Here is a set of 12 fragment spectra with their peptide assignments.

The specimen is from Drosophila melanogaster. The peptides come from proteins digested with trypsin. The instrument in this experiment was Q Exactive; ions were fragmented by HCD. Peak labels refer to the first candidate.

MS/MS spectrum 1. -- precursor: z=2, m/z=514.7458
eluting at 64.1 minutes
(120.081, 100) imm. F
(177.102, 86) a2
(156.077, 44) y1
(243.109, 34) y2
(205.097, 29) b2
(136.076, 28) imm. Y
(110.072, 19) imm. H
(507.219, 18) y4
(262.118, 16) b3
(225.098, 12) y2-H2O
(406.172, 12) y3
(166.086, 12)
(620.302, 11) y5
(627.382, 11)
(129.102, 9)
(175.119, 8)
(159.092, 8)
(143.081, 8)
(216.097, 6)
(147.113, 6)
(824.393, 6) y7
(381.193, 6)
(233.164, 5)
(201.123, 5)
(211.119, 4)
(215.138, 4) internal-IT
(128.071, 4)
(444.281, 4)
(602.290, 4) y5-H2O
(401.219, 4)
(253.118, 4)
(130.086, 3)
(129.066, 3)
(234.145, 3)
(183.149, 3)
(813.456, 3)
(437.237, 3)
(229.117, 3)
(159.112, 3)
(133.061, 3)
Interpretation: GFGFITYSH
Certainty: 0.99
Theoretical neutral mass: 1027.4763 Da
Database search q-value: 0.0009
Stretches of unproven order: G1-F2

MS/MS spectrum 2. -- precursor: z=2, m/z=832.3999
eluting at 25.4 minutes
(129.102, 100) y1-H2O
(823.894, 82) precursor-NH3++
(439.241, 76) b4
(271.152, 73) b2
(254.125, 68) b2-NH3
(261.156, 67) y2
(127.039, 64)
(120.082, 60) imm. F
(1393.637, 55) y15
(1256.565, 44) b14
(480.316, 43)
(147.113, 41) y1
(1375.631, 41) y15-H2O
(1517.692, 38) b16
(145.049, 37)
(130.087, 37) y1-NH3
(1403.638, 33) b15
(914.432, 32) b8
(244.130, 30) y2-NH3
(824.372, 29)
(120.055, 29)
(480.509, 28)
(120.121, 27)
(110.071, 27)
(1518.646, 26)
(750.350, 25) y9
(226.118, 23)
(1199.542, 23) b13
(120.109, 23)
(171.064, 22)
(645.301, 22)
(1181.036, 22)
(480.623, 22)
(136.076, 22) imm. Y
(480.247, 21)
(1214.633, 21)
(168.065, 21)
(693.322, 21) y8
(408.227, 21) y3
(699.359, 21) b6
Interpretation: NRPAPYSQGGGGGGFNK
Certainty: 0.99
Theoretical neutral mass: 1662.7863 Da
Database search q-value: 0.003
Stretches of unproven order: N1-R2, P3-A4, P5-Y6, S7-Q8

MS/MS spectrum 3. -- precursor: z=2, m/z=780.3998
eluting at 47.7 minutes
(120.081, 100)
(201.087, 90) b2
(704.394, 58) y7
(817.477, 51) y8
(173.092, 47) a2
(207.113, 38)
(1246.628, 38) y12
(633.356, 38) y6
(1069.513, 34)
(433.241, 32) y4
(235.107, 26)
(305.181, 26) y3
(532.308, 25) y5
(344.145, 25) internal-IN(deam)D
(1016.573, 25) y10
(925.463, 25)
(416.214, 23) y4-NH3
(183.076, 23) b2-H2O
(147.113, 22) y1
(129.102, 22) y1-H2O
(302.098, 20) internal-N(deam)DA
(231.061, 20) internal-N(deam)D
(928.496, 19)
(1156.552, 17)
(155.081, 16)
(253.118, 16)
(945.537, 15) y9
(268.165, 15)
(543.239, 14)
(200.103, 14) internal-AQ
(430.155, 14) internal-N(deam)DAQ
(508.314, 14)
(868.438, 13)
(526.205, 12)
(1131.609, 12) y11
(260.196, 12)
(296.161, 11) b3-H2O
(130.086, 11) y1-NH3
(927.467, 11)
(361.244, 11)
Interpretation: EAIN(deam)DAQLATVQGTK
Certainty: 0.99
Theoretical neutral mass: 1558.7839 Da
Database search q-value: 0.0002
Stretches of unproven order: E1-A2, G13-T14

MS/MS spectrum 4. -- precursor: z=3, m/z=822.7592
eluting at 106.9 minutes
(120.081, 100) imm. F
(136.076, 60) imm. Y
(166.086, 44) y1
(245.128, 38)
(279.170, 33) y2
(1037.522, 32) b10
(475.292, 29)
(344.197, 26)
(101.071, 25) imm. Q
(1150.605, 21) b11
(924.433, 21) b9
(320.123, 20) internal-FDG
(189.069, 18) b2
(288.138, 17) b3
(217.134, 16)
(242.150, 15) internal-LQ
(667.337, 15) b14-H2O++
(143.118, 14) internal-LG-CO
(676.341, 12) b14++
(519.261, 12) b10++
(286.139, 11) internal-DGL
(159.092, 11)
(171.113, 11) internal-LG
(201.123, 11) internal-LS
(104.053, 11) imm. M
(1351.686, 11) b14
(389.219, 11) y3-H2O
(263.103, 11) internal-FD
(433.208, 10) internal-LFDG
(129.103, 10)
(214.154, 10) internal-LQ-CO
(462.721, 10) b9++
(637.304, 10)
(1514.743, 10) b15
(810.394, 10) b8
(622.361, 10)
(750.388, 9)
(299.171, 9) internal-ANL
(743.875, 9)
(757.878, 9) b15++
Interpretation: MGVLSNHANLLGSGYLFDGLQLF
Certainty: 0.90
Theoretical neutral mass: 2465.2413 Da
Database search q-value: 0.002
Stretches of unproven order: M1-G2, L4-A8, G12-G14, L16-Q21

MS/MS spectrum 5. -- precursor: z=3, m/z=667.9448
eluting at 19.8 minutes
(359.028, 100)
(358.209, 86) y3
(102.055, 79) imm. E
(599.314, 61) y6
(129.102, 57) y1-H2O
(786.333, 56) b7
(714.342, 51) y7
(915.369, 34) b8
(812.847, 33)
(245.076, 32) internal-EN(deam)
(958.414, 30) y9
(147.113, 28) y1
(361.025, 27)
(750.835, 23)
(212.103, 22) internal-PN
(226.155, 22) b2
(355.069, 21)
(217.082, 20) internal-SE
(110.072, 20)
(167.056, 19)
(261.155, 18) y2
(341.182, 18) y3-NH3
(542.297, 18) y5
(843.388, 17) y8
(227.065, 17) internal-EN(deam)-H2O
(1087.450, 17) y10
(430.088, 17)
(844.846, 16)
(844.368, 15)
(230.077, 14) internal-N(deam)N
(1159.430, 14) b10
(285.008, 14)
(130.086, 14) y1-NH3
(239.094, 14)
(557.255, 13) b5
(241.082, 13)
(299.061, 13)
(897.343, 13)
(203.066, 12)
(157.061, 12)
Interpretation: KPSEN(deam)NDEEDEDGPSPNK
Certainty: 0.85
Alternative assignments: KPSENN(deam)DEEDEDGPSPNK (0.05)
Theoretical neutral mass: 2000.8083 Da
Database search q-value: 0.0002
Stretches of unproven order: K1-P2, S3-N5, N6-D7, P14-S15

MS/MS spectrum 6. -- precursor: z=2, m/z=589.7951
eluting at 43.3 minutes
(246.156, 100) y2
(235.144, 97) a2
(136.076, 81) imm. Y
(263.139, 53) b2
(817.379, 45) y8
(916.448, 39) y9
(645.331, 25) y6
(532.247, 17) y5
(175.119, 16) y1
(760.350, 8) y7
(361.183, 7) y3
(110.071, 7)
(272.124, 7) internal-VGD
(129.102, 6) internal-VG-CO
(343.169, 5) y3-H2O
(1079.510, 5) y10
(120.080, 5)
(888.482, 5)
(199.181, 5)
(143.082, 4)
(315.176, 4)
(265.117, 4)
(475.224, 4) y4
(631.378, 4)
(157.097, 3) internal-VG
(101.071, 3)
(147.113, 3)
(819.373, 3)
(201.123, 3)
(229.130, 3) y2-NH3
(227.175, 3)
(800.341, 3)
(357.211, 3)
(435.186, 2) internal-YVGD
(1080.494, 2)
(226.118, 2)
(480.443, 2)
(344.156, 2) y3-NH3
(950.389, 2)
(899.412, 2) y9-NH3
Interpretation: VYVGDLGNN(deam)AR
Certainty: 0.99
Theoretical neutral mass: 1177.5728 Da
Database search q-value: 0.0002
Stretches of unproven order: none

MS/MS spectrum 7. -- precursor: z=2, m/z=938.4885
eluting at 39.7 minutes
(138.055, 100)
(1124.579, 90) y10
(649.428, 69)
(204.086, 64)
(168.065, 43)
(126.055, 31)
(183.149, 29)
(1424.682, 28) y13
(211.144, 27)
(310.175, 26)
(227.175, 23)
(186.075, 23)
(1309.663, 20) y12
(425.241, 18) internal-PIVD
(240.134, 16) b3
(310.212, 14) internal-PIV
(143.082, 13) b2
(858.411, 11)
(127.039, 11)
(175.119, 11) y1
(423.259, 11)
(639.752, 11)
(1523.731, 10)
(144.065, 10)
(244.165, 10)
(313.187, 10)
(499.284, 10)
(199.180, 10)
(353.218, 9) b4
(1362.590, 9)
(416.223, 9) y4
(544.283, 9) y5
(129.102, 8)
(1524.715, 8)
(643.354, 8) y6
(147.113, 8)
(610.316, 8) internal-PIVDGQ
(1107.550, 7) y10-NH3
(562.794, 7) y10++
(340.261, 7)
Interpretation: AAPIVDGQPQQQVQSGPR
Certainty: 0.99
Theoretical neutral mass: 1874.9599 Da
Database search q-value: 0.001
Stretches of unproven order: G7-Q8, P9-Q12, S15-P17

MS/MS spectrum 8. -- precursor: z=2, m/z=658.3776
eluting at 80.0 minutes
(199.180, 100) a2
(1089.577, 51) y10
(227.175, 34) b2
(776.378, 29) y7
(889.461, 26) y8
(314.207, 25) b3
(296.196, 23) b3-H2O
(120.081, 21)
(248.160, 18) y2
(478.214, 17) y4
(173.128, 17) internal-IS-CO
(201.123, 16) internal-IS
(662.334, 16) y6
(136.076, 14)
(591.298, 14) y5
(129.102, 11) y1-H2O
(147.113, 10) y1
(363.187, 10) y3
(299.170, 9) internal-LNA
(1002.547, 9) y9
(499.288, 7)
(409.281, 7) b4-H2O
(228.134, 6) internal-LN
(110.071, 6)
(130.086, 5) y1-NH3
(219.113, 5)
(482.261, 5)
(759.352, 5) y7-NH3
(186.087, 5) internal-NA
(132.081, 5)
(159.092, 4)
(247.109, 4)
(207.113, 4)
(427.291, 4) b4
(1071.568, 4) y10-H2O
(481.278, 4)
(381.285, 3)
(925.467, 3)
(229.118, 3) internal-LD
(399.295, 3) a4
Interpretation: LISLLNALDDTK
Certainty: 0.99
Theoretical neutral mass: 1314.7395 Da
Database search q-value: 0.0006
Stretches of unproven order: none

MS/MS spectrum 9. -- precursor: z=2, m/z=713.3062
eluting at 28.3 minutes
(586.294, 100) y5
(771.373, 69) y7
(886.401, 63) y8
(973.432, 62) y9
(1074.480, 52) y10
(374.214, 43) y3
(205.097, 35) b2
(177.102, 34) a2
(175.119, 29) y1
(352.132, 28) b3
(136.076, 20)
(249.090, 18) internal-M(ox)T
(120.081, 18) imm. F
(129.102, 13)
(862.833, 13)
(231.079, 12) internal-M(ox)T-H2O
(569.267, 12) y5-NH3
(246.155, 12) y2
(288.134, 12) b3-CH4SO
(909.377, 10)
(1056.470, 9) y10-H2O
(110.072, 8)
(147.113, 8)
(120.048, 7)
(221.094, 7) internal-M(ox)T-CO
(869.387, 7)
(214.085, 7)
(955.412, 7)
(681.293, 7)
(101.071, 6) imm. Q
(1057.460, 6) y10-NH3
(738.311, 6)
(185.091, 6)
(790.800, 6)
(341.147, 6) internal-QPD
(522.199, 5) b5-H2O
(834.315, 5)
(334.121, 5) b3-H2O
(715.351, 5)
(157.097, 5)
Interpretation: GFM(ox)TSN(deam)GQPDQAR
Certainty: 0.99
Theoretical neutral mass: 1424.5990 Da
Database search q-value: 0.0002
Stretches of unproven order: G1-F2, G7-Q8, P9-D10

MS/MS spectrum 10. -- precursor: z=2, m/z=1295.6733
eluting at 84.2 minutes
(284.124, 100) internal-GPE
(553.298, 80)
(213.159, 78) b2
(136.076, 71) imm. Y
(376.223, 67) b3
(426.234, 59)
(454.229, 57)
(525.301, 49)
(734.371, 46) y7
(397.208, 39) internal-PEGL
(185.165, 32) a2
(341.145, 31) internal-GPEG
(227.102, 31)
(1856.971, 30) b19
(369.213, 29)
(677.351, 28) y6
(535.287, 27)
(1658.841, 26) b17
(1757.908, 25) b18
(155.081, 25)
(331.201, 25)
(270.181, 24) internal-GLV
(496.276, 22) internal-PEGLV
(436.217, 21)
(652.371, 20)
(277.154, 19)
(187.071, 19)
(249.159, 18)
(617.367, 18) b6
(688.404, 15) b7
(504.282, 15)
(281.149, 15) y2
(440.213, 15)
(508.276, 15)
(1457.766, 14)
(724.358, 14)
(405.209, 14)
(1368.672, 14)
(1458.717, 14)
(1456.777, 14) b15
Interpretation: VLYLGAASGTTVSHVSDVVGPEGLVY
Certainty: 0.90
Theoretical neutral mass: 2589.3326 Da
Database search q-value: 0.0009
Stretches of unproven order: V1-L2, L4-A6, S8-V15, S16-D17, P21-L24, V25-Y26

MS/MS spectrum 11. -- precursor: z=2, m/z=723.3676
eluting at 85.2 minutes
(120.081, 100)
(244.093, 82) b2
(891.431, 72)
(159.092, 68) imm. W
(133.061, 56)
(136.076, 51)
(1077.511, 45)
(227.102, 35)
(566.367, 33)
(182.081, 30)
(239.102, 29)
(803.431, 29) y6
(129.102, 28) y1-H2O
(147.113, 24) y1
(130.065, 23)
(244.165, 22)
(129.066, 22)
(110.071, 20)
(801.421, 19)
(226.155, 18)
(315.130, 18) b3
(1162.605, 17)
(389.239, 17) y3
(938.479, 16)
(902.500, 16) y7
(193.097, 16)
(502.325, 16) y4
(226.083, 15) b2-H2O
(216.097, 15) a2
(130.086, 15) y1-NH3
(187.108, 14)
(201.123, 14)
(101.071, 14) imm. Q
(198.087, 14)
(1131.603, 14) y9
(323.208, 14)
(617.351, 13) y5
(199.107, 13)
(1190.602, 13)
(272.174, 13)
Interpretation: N(deam)QATQVWDILEK
Certainty: 0.85
Alternative assignments: NQ(deam)ATQVWDILEK (0.10)
Theoretical neutral mass: 1444.7198 Da
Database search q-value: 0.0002
Stretches of unproven order: N1-Q2, T4-Q5, L10-E11

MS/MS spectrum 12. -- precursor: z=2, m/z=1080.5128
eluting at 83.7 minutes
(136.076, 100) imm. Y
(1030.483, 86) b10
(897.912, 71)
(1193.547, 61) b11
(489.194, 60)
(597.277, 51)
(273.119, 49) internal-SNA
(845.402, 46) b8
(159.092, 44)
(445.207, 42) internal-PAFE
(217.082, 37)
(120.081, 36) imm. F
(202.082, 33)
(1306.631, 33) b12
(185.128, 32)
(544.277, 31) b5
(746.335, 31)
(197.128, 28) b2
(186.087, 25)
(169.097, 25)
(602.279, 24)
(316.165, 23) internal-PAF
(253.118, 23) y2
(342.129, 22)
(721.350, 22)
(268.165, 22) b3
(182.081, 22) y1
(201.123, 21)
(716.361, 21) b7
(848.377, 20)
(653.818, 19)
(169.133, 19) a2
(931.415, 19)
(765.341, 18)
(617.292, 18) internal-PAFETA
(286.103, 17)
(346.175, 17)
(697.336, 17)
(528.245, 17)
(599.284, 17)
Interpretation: VPAFETAEGQYLSESNAIAY
Certainty: 0.98
Theoretical neutral mass: 2159.0059 Da
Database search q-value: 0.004
Stretches of unproven order: V1-P2, F4-E5, T6-A7, G9-Q10, S13-I18